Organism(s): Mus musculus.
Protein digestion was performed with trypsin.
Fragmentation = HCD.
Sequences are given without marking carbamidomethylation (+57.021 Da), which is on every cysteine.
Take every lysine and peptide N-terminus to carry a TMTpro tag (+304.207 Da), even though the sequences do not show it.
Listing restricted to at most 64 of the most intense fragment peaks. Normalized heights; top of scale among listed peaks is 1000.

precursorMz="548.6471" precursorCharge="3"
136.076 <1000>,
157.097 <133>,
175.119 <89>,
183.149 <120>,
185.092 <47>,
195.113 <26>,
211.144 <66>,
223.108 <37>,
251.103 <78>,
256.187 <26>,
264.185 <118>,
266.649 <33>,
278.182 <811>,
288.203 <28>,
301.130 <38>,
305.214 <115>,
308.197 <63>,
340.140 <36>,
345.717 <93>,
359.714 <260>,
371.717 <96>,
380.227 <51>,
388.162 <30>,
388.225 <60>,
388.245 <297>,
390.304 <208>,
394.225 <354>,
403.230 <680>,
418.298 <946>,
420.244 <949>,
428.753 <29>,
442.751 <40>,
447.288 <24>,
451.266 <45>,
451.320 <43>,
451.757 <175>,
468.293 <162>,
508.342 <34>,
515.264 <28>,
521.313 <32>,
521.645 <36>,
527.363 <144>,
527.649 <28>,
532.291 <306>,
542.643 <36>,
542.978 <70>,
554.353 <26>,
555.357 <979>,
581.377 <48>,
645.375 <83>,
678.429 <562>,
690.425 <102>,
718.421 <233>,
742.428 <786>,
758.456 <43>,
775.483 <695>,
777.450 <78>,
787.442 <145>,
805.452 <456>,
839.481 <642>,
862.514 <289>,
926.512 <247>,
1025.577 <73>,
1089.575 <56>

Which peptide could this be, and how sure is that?
IHYSPPLPM[Oxidation]LR (prob. 0.99)

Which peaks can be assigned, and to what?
[(175.119, "y1 +R"), (288.203, "y2 +L"), (532.291, "y4 +PM[Oxidation]"), (266.649, "y4++"), (645.375, "y5 +L"), (742.428, "y6 +P"), (371.717, "y6++"), (839.481, "y7 +P"), (420.244, "y7++"), (926.512, "y8 +S"), (1089.575, "y9 +Y"), (418.298, "b1 +I"), (555.357, "b2 +H"), (278.182, "b2++"), (718.421, "b3 +Y"), (359.714, "b3++"), (805.452, "b4 +S"), (403.230, "b4++"), (451.757, "b5++ +P"), (468.293, "y4-CH4SO"), (515.264, "y4-NH3"), (581.377, "y5-CH4SO"), (678.429, "y6-CH4SO"), (775.483, "y7-CH4SO"), (388.245, "y7-CH4SO++"), (862.514, "y8-CH4SO"), (1025.577, "y9-CH4SO"), (787.442, "b4-H2O"), (394.225, "b4-H2O++"), (442.751, "b5-H2O++"), (390.304, "a1"), (527.363, "a2"), (690.425, "a3"), (542.643, "prec-H2O+++"), (157.097, "int SP-CO"), (183.149, "int PL-CO"), (185.092, "int SP"), (195.113, "int PP"), (211.144, "int PL"), (223.108, "int YS-CO"), (251.103, "int YS"), (301.130, "int HY"), (308.197, "int PPL"), (388.162, "int HYS"), (136.076, "immonium Y"), (305.214, "cleaved tag"), (542.978, "prec-H2O+++ iso1")]

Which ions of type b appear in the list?
b1, b2, b3, b4 and b5.

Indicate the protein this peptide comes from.
Amine oxidase [flavin-containing] B (Maob, Q8BW75), residues 272 to 282.

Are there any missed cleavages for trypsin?
No, none.

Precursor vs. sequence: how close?
A theoretical m/z of 548.6469 puts the error at +0.3 ppm.